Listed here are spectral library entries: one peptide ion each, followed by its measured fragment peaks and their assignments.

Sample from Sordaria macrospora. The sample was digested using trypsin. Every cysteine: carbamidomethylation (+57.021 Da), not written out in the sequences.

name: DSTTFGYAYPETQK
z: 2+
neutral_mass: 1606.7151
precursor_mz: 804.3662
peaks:
120.081; 19 = imm(F),
126.458; 3,
126.480; 4,
126.493; 3,
129.102; 19 = y1-H2O,
130.086; 6 = y1-NH3,
136.076; 13 = imm(Y),
141.101; 6,
147.113; 7 = y1,
157.060; 2,
159.091; 3,
167.082; 3,
169.097; 7,
175.072; 3 = a2,
175.120; 7,
185.092; 8,
186.124; 5,
193.082; 7,
197.000; 6,
203.066; 5 = b2,
221.129; 4 = internal TF-CO,
226.118; 2,
227.102; 2 = internal PE,
230.113; 7 = internal TQ,
235.108; 4 = internal YA,
240.098; 4,
240.133; 7,
244.129; 5,
249.123; 3 = internal TF,
257.162; 2 = y2-H2O,
258.108; 3,
268.093; 8,
272.124; 3,
286.102; 18 = b3-H2O,
292.127; 3 = internal GYA,
328.149; 2 = internal PET,
332.157; 2 = internal AYP,
369.140; 21,
376.219; 12 = y3,
387.149; 23 = b4-H2O,
441.208; 2,
456.209; 10 = internal PETQ,
498.200; 2,
523.245; 2,
534.224; 3 = b5-H2O,
539.242; 2,
571.767; 2,
584.302; 3 = y5-H2O,
602.314; 100 = y5,
642.292; 3,
736.288; 3,
748.341; 3,
765.375; 38 = y6,
782.360; 3,
836.413; 37 = y7,
838.397; 11,
936.393; 3,
999.477; 18 = y8,
1008.555; 8,
1044.440; 4,
1056.497; 61 = y9,
1124.493; 4,
1203.572; 27 = y10,
1304.610; 10 = y11
$$$$
ID confidence: confident, 99%

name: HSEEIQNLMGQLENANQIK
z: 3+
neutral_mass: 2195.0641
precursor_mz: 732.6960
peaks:
169.060; 2,
186.087; 11 = internal GQ,
189.069; 2 = internal MG,
197.128; 2,
200.140; 3,
206.097; 2,
225.098; 8 = b2,
226.082; 6,
242.150; 3 = internal IQ,
243.109; 8 = internal QN,
243.133; 2 = internal EI,
260.197; 5 = y2,
294.142; 1,
297.116; 1,
317.128; 7 = internal MGQ,
339.165; 2,
356.194; 3 = internal IQN,
363.172; 1,
371.230; 3 = y3-NH3,
388.254; 2 = y3,
428.193; 1,
465.173; 1 = b4-H2O,
483.183; 19 = b4,
485.277; 2 = y4-NH3,
502.298; 11 = y4,
539.231; 2,
540.210; 1,
557.229; 2,
568.277; 4,
573.331; 11 = y5,
578.256; 2 = b5-H2O,
596.266; 33 = b5,
613.293; 3,
636.262; 2,
670.333; 3,
687.380; 26 = y6,
696.329; 2 = a6,
706.315; 2 = b6-H2O,
710.311; 2,
724.326; 35 = b6,
798.408; 3 = y7-H2O,
799.401; 5 = y7-NH3,
800.386; 2,
811.386; 2,
816.419; 42 = y7,
820.361; 3 = b7-H2O,
821.343; 8 = b7-NH3,
838.372; 100 = b7,
912.472; 2 = y8-NH3,
923.448; 7,
929.508; 37 = y8,
934.427; 11 = b8-NH3,
951.451; 58 = b8,
1040.550; 3 = y9-NH3,
1041.528; 2,
1057.562; 3 = y9,
1064.475; 2 = b9-H2O,
1082.491; 14 = b9,
1097.548; 14 = y10-NH3,
1114.579; 48 = y10,
1139.510; 7 = b10,
1229.579; 2,
1245.627; 27 = y11,
1267.565; 8 = b11
$$$$
ID confidence: confident, 99%